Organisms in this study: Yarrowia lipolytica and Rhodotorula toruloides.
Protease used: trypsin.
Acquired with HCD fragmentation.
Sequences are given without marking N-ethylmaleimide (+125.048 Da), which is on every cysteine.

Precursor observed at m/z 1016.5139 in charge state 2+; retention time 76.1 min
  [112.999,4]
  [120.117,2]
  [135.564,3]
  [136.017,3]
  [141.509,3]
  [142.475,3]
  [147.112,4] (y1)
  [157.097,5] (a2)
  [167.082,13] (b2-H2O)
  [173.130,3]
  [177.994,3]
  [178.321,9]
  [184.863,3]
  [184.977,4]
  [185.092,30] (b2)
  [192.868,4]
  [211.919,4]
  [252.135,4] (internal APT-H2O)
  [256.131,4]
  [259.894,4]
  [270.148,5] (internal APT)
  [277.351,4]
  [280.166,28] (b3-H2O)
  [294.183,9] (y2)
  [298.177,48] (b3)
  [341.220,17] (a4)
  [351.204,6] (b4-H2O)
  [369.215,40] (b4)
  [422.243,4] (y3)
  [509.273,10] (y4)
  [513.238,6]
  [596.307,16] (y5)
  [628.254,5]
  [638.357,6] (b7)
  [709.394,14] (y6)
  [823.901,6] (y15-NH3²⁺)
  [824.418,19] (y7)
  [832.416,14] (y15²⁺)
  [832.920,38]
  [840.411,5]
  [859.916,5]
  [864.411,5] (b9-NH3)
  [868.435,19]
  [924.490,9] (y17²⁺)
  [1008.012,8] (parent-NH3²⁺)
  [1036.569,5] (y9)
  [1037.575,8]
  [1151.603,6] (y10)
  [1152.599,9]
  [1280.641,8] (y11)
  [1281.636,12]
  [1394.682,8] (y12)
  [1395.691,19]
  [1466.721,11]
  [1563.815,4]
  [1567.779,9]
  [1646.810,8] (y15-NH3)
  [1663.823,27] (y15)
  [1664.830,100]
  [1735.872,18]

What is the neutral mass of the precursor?
2031.013 Da, i.e. (m/z − 1.00728) × 2.

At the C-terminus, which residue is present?
Lysine, K.

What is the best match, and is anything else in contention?
PSIAPTANEDLVDISSQFK
Confidence: 0.99